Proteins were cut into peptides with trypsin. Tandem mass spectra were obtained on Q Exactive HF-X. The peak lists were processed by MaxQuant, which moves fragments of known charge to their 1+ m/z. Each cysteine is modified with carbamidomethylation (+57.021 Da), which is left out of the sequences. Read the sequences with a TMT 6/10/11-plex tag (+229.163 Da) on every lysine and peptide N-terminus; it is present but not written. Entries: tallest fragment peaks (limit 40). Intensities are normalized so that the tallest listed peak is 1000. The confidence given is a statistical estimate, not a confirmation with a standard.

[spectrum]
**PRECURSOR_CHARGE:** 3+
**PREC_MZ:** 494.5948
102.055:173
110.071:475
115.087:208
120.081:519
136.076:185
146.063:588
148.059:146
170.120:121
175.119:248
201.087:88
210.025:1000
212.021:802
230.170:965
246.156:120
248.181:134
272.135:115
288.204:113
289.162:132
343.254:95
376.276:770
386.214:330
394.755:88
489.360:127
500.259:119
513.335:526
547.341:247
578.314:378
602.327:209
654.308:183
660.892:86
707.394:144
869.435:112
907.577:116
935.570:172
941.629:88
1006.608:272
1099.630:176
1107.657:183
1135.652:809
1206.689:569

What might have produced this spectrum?
#1 YGQFSGLNPGGR: very high

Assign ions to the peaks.
ion	m/z
F immonium	120.081
Y immonium	136.076
y_1	175.119
tag ion	230.170
y_3-NH3	272.135
y_3	289.162
y_4	386.214
y_5	500.259
b_3	578.314
b_6	869.435

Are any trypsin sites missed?
Missed cleavages: none.